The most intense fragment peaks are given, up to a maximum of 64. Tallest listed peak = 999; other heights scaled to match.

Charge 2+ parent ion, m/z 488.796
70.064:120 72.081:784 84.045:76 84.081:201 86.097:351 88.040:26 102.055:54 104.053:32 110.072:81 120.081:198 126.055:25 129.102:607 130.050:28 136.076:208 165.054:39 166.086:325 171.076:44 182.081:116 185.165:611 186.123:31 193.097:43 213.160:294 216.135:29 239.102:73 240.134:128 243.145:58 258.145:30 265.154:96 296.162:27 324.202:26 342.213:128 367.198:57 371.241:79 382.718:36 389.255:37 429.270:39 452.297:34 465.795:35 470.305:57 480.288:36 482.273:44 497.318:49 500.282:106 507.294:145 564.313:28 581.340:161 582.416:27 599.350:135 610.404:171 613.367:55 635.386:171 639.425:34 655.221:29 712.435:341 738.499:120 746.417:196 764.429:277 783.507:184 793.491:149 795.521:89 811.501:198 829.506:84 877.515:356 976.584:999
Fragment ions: 72.081 is immonium V; 84.045 is immonium E-18; 84.081 is immonium K-17; 86.097 is immonium L/I; 102.055 is immonium E; 120.081 is immonium F; 166.086 is y1; 185.165 is a2; 186.123 is KG internal; 213.160 is b2; 240.134 is EK-18 internal; 243.145 is KGG internal; 258.145 is EK internal; 265.154 is y2; 342.213 is GGKV internal; 371.241 is KGGK internal; 382.718 is y7^2+; 507.294 is y5; 635.386 is y6; 712.435 is b7; 746.417 is y7-18; 764.429 is y7; 783.507 is a8; 793.491 is b8-18; 811.501 is b8; 877.515 is y8; 976.584 is precursor
Assignment: VLEKGGKVF
Probability correct: 99%
PTMs: none | Intensity explained: 69% | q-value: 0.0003 | From protein: Poly [ADP-ribose] polymerase 1 (PARP1, P09874) | Location: 545-553 | Species: Homo sapiens | Precursor neutral mass: 975.577 Da | Residues the ladder does not order: G5-K7

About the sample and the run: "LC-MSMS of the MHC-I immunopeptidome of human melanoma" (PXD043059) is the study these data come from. Organism(s): Homo sapiens. Recorded for this sample: extract: MHC class I immunoprecipitated peptides. The samples were not digested with a protease. Acquired on orbitrap.